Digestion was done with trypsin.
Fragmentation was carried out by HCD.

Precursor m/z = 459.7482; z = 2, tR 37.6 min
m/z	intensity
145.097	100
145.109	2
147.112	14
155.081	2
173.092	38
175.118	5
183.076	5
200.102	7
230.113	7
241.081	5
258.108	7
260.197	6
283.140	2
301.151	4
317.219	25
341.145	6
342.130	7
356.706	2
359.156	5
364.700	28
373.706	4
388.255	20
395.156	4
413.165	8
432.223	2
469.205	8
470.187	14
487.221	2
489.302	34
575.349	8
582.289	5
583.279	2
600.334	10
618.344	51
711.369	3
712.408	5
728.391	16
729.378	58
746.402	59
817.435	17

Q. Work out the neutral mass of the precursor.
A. By the relation M = (m/z − 1.00728) × 2, M is 917.482 Da.

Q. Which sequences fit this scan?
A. TAQETAGLK
How sure: 99%

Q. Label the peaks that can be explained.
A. 147.112: y1, 260.197: y2, 317.219: y3, 388.255: y4, 489.302: y5, 618.344: y6, 746.402: y7, 373.706: y7^2+, 817.435: y8, 173.092: b2, 301.151: b3, 600.334: y6-H2O, 728.391: y7-H2O, 729.378: y7-NH3, 364.700: y7-H2O^2+, 155.081: b2-H2O, 283.140: b3-H2O, 413.165: b4-NH3, 145.097: a2, 200.102: AQ internal, 230.113: TAG internal, 258.108: QE internal, 341.145: QET-H2O internal, 359.156: QET internal

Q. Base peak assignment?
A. The signal at m/z 145.097 corresponds to a2, namely the first 2 residues (TA), charge 1+, minus CO.

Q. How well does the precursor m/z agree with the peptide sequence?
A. The expected m/z is 459.7482, making the error 0.0 ppm.